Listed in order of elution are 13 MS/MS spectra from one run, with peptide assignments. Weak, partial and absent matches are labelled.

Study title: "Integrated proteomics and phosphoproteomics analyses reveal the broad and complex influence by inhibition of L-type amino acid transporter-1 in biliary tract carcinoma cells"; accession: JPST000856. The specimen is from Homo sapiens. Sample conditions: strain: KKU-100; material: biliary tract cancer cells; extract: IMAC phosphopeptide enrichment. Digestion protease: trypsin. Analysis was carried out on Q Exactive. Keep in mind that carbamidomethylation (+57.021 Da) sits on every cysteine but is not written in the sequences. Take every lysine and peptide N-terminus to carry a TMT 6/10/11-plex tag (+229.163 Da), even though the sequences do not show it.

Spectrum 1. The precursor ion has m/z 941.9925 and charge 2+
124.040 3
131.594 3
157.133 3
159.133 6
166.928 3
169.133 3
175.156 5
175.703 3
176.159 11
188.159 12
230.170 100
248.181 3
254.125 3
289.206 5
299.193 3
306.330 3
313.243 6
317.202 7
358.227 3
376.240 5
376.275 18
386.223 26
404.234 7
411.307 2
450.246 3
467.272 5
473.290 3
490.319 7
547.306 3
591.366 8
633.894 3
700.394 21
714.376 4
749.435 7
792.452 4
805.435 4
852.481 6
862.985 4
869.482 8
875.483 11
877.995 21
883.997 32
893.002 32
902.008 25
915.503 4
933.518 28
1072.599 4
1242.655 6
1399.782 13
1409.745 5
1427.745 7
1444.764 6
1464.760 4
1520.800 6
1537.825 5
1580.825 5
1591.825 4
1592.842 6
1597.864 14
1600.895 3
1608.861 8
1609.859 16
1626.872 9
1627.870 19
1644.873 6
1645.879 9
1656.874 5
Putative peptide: SS[Phospho]PVNRPSSATNK
Probability correct: 99%
Formula: C70[13C]8H134N21[15N]2O28P | Bonds covered: 7 of 12 | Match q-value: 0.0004 | Taxon: Homo sapiens | Observed mass: 1881.970 Da | Residues whose order the peaks leave open: P3-R6, P7-S8, S9-A10
Assigned peaks: 376.275 = y1, 490.319 = y2, 591.366 = y3, 749.435 = y5, 933.518 = y7, 1399.782 = y11, 700.394 = y11²⁺, 317.202 = b1, 473.290 = y2-NH3, 915.503 = y7-H2O, 1072.599 = y8-NH3, 386.223 = b2-H3PO4, 852.481 = b6-H3PO4, 289.206 = a1, 893.002 = precursor-H3PO4²⁺, 467.272 = internal-PVNR, 230.170 = tag ion

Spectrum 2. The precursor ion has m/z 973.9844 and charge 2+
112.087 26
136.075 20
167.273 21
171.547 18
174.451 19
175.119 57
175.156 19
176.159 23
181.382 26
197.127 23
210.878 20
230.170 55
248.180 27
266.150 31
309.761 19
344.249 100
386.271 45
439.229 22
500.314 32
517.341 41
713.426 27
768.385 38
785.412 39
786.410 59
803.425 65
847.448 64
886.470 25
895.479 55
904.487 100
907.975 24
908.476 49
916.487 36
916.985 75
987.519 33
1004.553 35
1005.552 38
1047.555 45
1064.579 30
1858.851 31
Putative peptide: RNS[Phospho]TDSRPVSVTYR
Probability correct: 55%
Alternative assignments: RNST[Phospho]DSRPVSVTYR [25%]
Observed mass: 1945.954 Da
Assigned peaks for the first candidate: 175.119 = y1, 439.229 = y3, 1064.579 = y9, 386.271 = b1, 500.314 = b2, 1047.555 = y9-NH3, 785.412 = b5-H3PO4, 112.087 = Imm-R-NH3, 136.075 = Imm-Y, 230.170 = tag ion

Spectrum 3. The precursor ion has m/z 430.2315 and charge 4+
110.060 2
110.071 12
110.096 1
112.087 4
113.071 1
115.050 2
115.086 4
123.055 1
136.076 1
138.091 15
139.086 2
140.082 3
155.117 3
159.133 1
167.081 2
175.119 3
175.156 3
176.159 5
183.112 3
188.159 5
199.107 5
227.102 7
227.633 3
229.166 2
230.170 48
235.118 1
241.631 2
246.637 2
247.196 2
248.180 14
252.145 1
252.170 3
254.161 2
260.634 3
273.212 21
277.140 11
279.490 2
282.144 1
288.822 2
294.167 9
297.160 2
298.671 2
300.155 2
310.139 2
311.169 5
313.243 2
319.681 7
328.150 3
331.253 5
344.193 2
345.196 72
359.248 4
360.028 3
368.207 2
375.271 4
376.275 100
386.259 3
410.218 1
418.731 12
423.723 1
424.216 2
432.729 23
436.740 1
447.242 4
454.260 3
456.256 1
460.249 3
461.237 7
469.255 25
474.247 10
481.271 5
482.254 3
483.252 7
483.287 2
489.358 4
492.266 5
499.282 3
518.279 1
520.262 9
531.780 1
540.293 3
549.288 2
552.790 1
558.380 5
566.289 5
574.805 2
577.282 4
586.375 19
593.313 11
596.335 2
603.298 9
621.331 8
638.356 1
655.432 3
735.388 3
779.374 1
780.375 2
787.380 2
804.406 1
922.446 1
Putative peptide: DHRPETPS[Phospho]IK
Probability correct: 65%
Alternative assignments: DHRPET[Phospho]PSIK [35%]
Taxon: Homo sapiens | Observed mass: 1716.897 Da
Assigned peaks for the first candidate: 376.275 = y1, 489.358 = y2, 345.196 = b1, 482.254 = b2, 241.631 = b2²⁺, 638.356 = b3, 319.681 = b3²⁺, 368.207 = b4²⁺, 432.729 = b5²⁺, 288.822 = b5³⁺, 483.252 = b6²⁺, 531.780 = b7²⁺, 359.248 = y1-NH3, 558.380 = y3-H3PO4, 655.432 = y4-H3PO4, 418.731 = y5-H2O²⁺, 621.331 = b3-NH3, 311.169 = b3-NH3²⁺, 423.723 = b5-H2O²⁺, 424.216 = b5-NH3²⁺, 474.247 = b6-H2O²⁺, 566.289 = b8-H3PO4²⁺, 454.260 = a2, 199.107 = internal-TP, 227.102 = internal-PE, 254.161 = internal-RP, 294.167 = internal-HR, 310.139 = internal-PET-H2O, 328.150 = internal-PET, 520.262 = internal-HRPE, 110.071 = Imm-H, 112.087 = Imm-R-NH3, 230.170 = tag ion

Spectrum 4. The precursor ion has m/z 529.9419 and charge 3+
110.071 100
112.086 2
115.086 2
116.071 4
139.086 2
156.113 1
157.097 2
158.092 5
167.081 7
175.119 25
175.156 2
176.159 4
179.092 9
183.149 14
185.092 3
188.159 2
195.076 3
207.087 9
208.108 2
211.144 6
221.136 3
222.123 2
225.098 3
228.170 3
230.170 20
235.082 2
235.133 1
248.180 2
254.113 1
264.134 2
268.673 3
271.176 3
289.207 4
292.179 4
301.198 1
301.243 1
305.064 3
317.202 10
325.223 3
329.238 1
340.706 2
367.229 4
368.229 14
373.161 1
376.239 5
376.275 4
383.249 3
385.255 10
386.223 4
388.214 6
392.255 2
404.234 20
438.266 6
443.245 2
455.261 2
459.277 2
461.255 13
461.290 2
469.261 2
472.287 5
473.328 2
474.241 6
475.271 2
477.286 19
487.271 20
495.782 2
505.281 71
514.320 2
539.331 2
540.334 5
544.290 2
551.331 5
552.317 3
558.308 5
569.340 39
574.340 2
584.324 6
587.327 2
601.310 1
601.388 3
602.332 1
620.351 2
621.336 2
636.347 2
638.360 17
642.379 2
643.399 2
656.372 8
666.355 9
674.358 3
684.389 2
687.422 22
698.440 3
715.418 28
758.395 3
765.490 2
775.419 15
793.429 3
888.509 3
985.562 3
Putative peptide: SSTPLHS[Phospho]PSPIR
Probability correct: 99%
Formula: C63[13C]4H112N18[15N]O23P | Bonds covered: 9 of 11 | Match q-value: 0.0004 | Taxon: Homo sapiens | Observed mass: 1586.804 Da | Residues whose order the peaks leave open: H6-S7, P10-I11
Assigned peaks: 175.119 = y1, 385.255 = y3, 472.287 = y4, 569.340 = y5, 317.202 = b1, 404.234 = b2, 505.281 = b3, 602.332 = b4, 715.418 = b5, 158.092 = y1-NH3, 271.176 = y2-NH3, 368.229 = y3-NH3, 455.261 = y4-NH3, 551.331 = y5-H2O, 552.317 = y5-NH3, 638.360 = y6-H3PO4, 775.419 = y7-H3PO4, 388.214 = y7-H3PO4²⁺, 888.509 = y8-H3PO4, 985.562 = y9-H3PO4, 587.327 = y11-H3PO4²⁺, 386.223 = b2-H2O, 487.271 = b3-H2O, 584.324 = b4-H2O, 461.255 = b7-H3PO4²⁺, 289.207 = a1, 376.239 = a2, 477.286 = a3, 574.340 = a4, 687.422 = a5, 157.097 = internal-PS-CO, 167.081 = internal-PS-H2O, 183.149 = internal-PL-CO, 185.092 = internal-PS, 211.144 = internal-PL, 305.064 = internal-HS[Phospho], 110.071 = Imm-H, 112.086 = Imm-R-NH3, 230.170 = tag ion

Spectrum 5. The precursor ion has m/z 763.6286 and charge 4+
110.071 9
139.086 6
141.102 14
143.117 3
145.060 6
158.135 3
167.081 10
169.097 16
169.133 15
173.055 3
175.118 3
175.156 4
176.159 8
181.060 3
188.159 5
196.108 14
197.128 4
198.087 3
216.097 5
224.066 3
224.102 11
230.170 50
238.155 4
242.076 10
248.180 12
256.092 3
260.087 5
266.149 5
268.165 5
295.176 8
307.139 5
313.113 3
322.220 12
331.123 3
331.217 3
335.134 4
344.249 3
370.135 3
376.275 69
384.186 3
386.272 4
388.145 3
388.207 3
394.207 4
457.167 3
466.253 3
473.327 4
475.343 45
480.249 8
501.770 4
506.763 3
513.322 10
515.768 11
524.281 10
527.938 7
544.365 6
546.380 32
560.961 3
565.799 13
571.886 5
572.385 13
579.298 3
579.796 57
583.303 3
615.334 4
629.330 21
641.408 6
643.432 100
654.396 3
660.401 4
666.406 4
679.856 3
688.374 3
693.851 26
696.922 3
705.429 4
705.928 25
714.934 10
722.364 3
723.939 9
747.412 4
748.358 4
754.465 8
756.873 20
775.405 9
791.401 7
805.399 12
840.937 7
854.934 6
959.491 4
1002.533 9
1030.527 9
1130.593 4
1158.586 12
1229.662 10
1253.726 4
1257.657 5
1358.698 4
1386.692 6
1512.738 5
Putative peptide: RACASPSAQVEGS[Phospho]PVAGSDGSQPAVK
Probability correct: 99%
Formula: C118[13C]8H210N35[15N]2O46PS | Bonds covered: 13 of 25 | Taxon: Homo sapiens | Observed mass: 3050.485 Da | Residues whose order the peaks leave open: A2-A4, P6-S7, S13-Q22
Assigned peaks: 376.275 = y1, 475.343 = y2, 546.380 = y3, 643.432 = y4, 322.220 = y4²⁺, 386.272 = b1, 688.374 = b4, 775.405 = b5, 388.207 = b5²⁺, 959.491 = b7, 480.249 = b7²⁺, 1030.527 = b8, 515.768 = b8²⁺, 1158.586 = b9, 579.796 = b9²⁺, 1257.657 = b10, 629.330 = b10²⁺, 1386.692 = b11, 693.851 = b11²⁺, 722.364 = b12²⁺, 754.465 = y5-NH3, 579.298 = y10-NH3²⁺, 506.763 = b8-H2O²⁺, 1512.738 = b13-H3PO4, 756.873 = b13-H3PO4²⁺, 805.399 = b14-H3PO4²⁺, 854.934 = b15-H3PO4²⁺, 747.412 = a5, 1002.533 = a8, 1130.593 = a9, 1229.662 = a10, 1358.698 = a11, 141.102 = internal-PA-CO, 145.060 = internal-GS, 169.097 = internal-PA, 169.133 = internal-PV-CO, 173.055 = internal-DG, 197.128 = internal-PV, 198.087 = internal-SQ-H2O, 216.097 = internal-SQ, 242.076 = internal-GSD-H2O, 260.087 = internal-GSD, 268.165 = internal-PVA, 331.123 = internal-AGSD, 384.186 = internal-PSAQ, 388.145 = internal-DGSQ, 230.170 = tag ion

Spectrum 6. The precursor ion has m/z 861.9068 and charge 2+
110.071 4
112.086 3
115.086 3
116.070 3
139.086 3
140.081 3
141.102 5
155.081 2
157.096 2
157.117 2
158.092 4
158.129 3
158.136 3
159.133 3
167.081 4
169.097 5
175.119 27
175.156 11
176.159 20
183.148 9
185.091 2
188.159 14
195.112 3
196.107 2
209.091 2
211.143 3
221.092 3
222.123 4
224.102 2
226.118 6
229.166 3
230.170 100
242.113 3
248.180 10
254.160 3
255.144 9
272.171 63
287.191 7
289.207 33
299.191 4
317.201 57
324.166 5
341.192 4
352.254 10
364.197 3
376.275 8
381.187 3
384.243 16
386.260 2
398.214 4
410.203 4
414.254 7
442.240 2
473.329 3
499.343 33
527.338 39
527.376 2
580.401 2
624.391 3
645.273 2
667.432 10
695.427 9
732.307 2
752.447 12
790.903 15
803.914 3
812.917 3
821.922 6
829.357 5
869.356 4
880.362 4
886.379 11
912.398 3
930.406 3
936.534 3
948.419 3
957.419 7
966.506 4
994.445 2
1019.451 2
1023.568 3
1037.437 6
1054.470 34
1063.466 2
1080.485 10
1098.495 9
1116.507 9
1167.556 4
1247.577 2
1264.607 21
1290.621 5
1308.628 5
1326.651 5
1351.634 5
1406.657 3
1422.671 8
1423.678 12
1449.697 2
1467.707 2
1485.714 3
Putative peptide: SPLPAGPSSCTS[Phospho]PR
Probability correct: 98%
Formula: C66[13C]4H117N19[15N]O26PS | Bonds covered: 10 of 13 | Taxon: Homo sapiens | Observed mass: 1721.799 Da | Residues whose order the peaks leave open: P7-S8, C10-S12
Assigned peaks: 175.119 = y1, 272.171 = y2, 317.201 = b1, 414.254 = b2, 527.338 = b3, 624.391 = b4, 695.427 = b5, 752.447 = b6, 936.534 = b8, 1023.568 = b9, 158.092 = y1-NH3, 254.160 = y2-H2O, 255.144 = y2-NH3, 341.192 = y3-H3PO4, 442.240 = y4-H3PO4, 930.406 = y9-H3PO4, 1098.495 = y11-H3PO4, 1308.628 = y13-H3PO4, 289.207 = a1, 386.260 = a2, 499.343 = a3, 667.432 = a5, 812.917 = precursor-H3PO4²⁺, 224.102 = internal-GPS-H2O, 226.118 = internal-PAG, 242.113 = internal-GPS, 410.203 = internal-PAGPS, 112.086 = Imm-R-NH3, 230.170 = tag ion

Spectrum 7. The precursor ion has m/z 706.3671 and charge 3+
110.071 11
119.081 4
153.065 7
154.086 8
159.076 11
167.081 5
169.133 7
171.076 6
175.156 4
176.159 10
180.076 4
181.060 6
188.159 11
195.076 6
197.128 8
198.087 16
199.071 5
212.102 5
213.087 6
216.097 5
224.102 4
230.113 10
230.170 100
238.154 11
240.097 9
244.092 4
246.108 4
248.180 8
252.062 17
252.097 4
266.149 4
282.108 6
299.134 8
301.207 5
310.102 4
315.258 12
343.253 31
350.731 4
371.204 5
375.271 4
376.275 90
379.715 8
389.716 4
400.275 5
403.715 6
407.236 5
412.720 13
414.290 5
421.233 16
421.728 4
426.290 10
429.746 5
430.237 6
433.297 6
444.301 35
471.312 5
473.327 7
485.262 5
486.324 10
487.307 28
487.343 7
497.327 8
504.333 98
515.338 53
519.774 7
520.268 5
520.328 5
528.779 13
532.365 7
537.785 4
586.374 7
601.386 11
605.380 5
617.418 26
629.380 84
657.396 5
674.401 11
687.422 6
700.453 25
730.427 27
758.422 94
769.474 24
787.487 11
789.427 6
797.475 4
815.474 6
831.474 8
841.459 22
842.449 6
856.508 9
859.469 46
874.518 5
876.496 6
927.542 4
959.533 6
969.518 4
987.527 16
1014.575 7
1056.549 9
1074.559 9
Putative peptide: LTANETQSASST[Phospho]LQK
Probability correct: 85%
Alternative assignments: LTANETQSASS[Phospho]TLQK [10%]
Formula: C80[13C]8H152N21[15N]2O34P | Bonds covered: 11 of 14 | Taxon: Homo sapiens | Observed mass: 2116.079 Da | Residues whose order the peaks leave open: A9-T12
Assigned peaks for the first candidate: 376.275 = y1, 504.333 = y2, 617.418 = y3, 343.253 = b1, 444.301 = b2, 515.338 = b3, 629.380 = b4, 758.422 = b5, 859.469 = b6, 987.527 = b7, 1074.559 = b8, 486.324 = y2-H2O, 487.307 = y2-NH3, 700.453 = y4-H3PO4, 350.731 = y4-H3PO4²⁺, 787.487 = y5-H3PO4, 874.518 = y6-H3PO4, 426.290 = b2-H2O, 497.327 = b3-H2O, 841.459 = b6-H2O, 842.449 = b6-NH3, 969.518 = b7-H2O, 1056.549 = b8-H2O, 315.258 = a1, 487.343 = a3, 601.386 = a4, 730.427 = a5, 831.474 = a6, 959.533 = a7, 159.076 = internal-SA, 198.087 = internal-QS-H2O, 212.102 = internal-TQ-H2O, 216.097 = internal-QS, 230.113 = internal-TQ, 244.092 = internal-NE, 246.108 = internal-SAS, 230.170 = tag ion

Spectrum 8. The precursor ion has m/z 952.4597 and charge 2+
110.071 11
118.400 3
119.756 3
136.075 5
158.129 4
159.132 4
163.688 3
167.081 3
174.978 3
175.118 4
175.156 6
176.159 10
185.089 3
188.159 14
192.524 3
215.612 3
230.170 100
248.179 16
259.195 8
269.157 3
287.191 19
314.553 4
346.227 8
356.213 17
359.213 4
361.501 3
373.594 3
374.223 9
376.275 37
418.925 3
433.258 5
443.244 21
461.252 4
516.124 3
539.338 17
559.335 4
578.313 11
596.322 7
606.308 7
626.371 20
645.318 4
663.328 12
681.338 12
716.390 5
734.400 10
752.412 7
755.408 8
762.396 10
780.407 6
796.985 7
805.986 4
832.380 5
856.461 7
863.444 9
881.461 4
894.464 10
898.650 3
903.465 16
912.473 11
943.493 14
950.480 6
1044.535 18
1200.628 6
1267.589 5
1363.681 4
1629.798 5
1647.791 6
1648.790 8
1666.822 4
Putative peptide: GSS[Phospho]YGVTSTESYK
Probability correct: 85%
Alternative assignments: GS[Phospho]SYGVTSTESYK [10%]
Formula: C74[13C]8H129N16[15N]2O31P | Bonds covered: 11 of 12 | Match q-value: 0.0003 | Taxon: Homo sapiens | Observed mass: 1902.905 Da | Residues whose order the peaks leave open: G5-V6
Assigned peaks for the first candidate: 376.275 = y1, 539.338 = y2, 626.371 = y3, 755.408 = y4, 856.461 = y5, 943.493 = y6, 1044.535 = y7, 1200.628 = y9, 1363.681 = y10, 287.191 = b1, 374.223 = b2, 356.213 = b2-H2O, 443.244 = b3-H3PO4, 606.308 = b4-H3PO4, 663.328 = b5-H3PO4, 762.396 = b6-H3PO4, 863.444 = b7-H3PO4, 950.480 = b8-H3PO4, 1267.589 = b11-H3PO4, 259.195 = a1, 346.227 = a2, 903.465 = precursor-H3PO4²⁺, 136.075 = Imm-Y, 230.170 = tag ion

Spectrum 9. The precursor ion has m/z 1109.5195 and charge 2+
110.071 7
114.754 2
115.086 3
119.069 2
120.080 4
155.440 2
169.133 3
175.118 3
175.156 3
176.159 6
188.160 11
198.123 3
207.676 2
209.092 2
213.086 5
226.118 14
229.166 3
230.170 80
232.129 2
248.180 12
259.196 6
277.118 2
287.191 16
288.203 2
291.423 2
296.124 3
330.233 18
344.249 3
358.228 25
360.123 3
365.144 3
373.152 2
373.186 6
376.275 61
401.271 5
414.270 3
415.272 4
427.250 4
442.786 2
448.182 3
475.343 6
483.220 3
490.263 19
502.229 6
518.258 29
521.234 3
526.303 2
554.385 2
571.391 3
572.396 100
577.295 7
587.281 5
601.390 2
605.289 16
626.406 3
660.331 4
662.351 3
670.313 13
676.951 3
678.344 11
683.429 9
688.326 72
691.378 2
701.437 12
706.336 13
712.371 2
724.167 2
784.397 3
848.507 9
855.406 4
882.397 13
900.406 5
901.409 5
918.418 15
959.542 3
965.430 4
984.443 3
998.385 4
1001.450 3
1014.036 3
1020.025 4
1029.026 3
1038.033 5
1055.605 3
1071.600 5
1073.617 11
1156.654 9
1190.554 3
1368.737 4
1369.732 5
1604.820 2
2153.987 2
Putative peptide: GACST[Phospho]PDM[Oxidation]PQFEPVK
Probability correct: 98%
Formula: C87[13C]8H151N20[15N]2O32PS2 | Bonds covered: 11 of 14 | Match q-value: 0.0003 | Taxon: Homo sapiens | Observed mass: 2217.024 Da | Residues whose order the peaks leave open: T5-D7, P9-Q10
Assigned peaks: 376.275 = y1, 475.343 = y2, 572.396 = y3, 701.437 = y4, 848.507 = y5, 1073.617 = y7, 287.191 = b1, 358.228 = b2, 518.258 = b3, 605.289 = b4, 998.385 = b7, 554.385 = y3-H2O, 683.429 = y4-H2O, 959.542 = y6-NH3, 1055.605 = y7-H2O, 1156.654 = y8-CH4SO, 1368.737 = y10-CH4SO, 587.281 = b4-H2O, 688.326 = b5-H3PO4, 900.406 = b7-H3PO4, 259.196 = a1, 330.233 = a2, 490.263 = a3, 577.295 = a4, 198.123 = internal-PQ-CO, 213.086 = internal-PD, 226.118 = internal-PQ, 277.118 = internal-FE, 360.123 = internal-PDM[Oxidation], 373.152 = internal-M[Oxidation]PQ, 373.186 = internal-PQF, 502.229 = internal-PQFE, 120.080 = Imm-F, 230.170 = tag ion, 901.409 = b7-H3PO4+i, 1369.732 = y10-CH4SO+i

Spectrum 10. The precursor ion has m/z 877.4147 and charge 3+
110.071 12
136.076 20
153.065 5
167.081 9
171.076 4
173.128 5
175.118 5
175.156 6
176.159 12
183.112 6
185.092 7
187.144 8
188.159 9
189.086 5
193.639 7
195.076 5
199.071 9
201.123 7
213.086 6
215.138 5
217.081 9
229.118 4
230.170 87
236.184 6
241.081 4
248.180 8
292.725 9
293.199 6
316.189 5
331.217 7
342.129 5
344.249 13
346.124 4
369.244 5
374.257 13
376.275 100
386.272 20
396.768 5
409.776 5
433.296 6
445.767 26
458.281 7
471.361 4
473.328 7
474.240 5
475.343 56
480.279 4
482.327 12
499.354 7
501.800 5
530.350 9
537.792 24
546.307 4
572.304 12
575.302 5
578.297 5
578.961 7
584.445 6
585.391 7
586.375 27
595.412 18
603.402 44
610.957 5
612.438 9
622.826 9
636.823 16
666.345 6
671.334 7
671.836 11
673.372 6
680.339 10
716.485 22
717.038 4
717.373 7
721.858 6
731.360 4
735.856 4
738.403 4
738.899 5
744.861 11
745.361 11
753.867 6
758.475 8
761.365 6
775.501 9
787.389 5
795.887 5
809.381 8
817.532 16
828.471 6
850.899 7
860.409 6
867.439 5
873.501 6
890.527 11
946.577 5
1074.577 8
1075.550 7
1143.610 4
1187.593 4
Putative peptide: RIIYDS[Phospho]DS[Phospho]ESEETLQVK
Probability correct: 50%
Alternative assignments: RIIYDS[Phospho]DSES[Phospho]EETLQVK [45%]
Taxon: Homo sapiens | Observed mass: 2629.222 Da
Assigned peaks for the first candidate: 376.275 = y1, 475.343 = y2, 603.402 = y3, 716.485 = y4, 817.532 = y5, 946.577 = y6, 386.272 = b1, 193.639 = b1²⁺, 499.354 = b2, 612.438 = b3, 775.501 = b4, 890.527 = b5, 445.767 = b5²⁺, 585.391 = y3-H2O, 586.375 = y3-NH3, 482.327 = b2-NH3, 595.412 = b3-NH3, 758.475 = b4-NH3, 873.501 = b5-NH3, 480.279 = b6-H3PO4²⁺, 1074.577 = b7-H3PO4, 537.792 = b7-H3PO4²⁺, 471.361 = a2, 584.445 = a3, 187.144 = internal-TL-CO, 189.086 = internal-ES-CO, 199.071 = internal-ES-H2O, 215.138 = internal-TL, 217.081 = internal-ES, 346.124 = internal-ESE, 136.076 = Imm-Y, 230.170 = tag ion

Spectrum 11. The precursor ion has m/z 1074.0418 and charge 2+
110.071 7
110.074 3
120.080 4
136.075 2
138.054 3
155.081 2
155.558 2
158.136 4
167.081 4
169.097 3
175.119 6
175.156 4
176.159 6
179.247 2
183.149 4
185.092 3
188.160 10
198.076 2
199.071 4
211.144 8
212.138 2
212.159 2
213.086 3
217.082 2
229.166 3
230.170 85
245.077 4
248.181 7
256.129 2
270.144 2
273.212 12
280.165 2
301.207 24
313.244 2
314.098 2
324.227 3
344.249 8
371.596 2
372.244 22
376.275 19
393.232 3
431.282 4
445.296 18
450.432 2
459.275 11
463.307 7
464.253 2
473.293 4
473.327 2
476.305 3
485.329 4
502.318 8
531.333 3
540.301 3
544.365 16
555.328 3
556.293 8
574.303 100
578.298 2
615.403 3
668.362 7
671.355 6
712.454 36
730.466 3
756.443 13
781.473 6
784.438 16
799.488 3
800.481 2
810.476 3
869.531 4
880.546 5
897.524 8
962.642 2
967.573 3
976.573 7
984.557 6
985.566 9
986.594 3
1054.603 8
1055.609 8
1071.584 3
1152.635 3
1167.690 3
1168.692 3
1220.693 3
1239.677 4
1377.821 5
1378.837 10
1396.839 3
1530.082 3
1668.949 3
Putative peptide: AASDPLLSSVS[Phospho]PAVS[Phospho]K
Probability correct: 65%
Alternative assignments: AASDPLLSS[Phospho]VSPAVS[Phospho]K [30%]
Taxon: Homo sapiens | Observed mass: 2146.069 Da
Assigned peaks for the first candidate: 376.275 = y1, 301.207 = b1, 372.244 = b2, 459.275 = b3, 574.303 = b4, 671.355 = b5, 784.438 = b6, 897.524 = b7, 984.557 = b8, 1071.584 = b9, 445.296 = y2-H3PO4, 544.365 = y3-H3PO4, 615.403 = y4-H3PO4, 712.454 = y5-H3PO4, 556.293 = b4-H2O, 1152.635 = b10-H2O, 1239.677 = b11-H3PO4, 273.212 = a1, 344.249 = a2, 431.282 = a3, 756.443 = a6, 869.531 = a7, 169.097 = internal-PA, 183.149 = internal-PL-CO, 185.092 = internal-DP-CO, 211.144 = internal-PL, 213.086 = internal-DP, 324.227 = internal-PLL, 230.170 = tag ion

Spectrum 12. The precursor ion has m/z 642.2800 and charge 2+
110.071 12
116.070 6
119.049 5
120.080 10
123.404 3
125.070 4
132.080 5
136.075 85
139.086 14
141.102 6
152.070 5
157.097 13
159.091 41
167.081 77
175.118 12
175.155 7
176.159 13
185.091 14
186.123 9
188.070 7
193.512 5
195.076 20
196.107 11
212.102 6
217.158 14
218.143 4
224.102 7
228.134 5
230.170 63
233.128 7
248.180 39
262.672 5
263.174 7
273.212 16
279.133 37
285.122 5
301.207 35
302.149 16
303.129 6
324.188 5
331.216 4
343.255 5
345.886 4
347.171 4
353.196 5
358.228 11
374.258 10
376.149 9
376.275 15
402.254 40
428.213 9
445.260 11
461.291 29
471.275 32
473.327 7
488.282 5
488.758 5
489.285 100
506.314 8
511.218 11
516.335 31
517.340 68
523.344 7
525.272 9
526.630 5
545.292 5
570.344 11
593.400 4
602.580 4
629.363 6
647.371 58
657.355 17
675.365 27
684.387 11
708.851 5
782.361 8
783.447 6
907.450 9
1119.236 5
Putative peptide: ATSWYS[Phospho]PY
Probability correct: 98%
Formula: C55[13C]4H80N10[15N]O19P | Bonds covered: 5 of 7 | Observed mass: 1282.545 Da | Residues whose order the peaks leave open: Y5-S6, P7-Y8
Assigned peaks: 279.133 = y2, 301.207 = b1, 402.254 = b2, 489.285 = b3, 675.365 = b4, 511.218 = y4-H3PO4, 471.275 = b3-H2O, 657.355 = b4-H2O, 907.450 = b6-H3PO4, 273.212 = a1, 374.258 = a2, 461.291 = a3, 647.371 = a4, 136.075 = Imm-Y, 159.091 = Imm-W, 230.170 = tag ion

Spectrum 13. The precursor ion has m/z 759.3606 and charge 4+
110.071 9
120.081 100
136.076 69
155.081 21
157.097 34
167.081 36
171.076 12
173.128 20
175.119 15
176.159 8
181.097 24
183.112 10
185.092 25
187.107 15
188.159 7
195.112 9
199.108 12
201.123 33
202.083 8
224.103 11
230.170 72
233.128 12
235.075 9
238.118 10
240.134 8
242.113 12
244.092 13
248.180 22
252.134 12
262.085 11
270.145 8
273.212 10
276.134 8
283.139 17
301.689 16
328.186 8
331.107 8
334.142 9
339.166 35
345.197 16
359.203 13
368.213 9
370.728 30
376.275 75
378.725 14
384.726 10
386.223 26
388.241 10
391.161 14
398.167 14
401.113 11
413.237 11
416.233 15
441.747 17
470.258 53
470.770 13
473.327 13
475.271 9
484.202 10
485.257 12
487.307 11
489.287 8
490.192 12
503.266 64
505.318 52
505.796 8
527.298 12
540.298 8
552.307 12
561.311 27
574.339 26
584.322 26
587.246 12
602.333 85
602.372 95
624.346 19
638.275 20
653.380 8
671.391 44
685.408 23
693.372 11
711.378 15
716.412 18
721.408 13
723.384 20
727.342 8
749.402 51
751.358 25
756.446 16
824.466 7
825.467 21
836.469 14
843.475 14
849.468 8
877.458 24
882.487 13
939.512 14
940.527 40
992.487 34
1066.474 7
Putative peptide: DASVFQDESNM[Oxidation]SVLDIPSAT[Phospho]PEK
Probability correct: 90%
Formula: C121[13C]8H207N28[15N]2O49PS | Bonds covered: 10 of 22 | Taxon: Homo sapiens | Observed mass: 3033.413 Da | Residues whose order the peaks leave open: E8-T20
Assigned peaks: 376.275 = y1, 505.318 = y2, 602.372 = y3, 301.689 = y3²⁺, 345.197 = b1, 416.233 = b2, 503.266 = b3, 602.333 = b4, 749.402 = b5, 877.458 = b6, 992.487 = b7, 487.307 = y2-H2O, 685.408 = y4-H3PO4, 756.446 = y5-H3PO4, 378.725 = y5-H3PO4²⁺, 843.475 = y6-H3PO4, 940.527 = y7-H3PO4, 470.770 = y7-H3PO4²⁺, 485.257 = b3-H2O, 584.322 = b4-H2O, 388.241 = a2, 475.271 = a3, 574.339 = a4, 721.408 = a5, 849.468 = a6, 328.186 = internal-VLD, 334.142 = internal-M[Oxidation]SV, 391.161 = internal-FQD, 120.081 = Imm-F, 230.170 = tag ion